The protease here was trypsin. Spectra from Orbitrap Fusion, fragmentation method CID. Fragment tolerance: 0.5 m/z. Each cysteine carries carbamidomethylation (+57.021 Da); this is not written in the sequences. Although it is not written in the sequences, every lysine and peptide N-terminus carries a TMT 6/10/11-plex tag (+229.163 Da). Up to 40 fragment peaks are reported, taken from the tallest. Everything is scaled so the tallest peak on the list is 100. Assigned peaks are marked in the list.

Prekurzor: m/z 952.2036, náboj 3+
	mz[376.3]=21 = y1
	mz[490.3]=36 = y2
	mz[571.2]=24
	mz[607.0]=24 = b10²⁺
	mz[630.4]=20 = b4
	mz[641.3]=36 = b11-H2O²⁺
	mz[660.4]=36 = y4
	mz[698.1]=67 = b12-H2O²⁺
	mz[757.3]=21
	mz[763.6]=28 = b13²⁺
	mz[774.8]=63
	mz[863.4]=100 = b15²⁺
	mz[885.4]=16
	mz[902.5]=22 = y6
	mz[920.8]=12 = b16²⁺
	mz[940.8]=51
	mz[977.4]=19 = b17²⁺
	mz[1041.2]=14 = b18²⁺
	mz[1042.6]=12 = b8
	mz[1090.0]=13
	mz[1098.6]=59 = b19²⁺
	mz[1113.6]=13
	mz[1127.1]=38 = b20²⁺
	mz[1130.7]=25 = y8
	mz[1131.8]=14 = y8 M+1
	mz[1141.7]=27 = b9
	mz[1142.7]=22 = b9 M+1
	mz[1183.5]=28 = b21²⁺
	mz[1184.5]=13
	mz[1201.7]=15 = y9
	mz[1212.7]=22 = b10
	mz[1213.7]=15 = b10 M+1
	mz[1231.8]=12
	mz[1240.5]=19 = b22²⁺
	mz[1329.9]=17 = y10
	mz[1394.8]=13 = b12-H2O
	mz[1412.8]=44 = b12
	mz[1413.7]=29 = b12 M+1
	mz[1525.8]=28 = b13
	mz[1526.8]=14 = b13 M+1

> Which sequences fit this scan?
ASELPVSEVASILQADLQNGLNK (very high, 99%)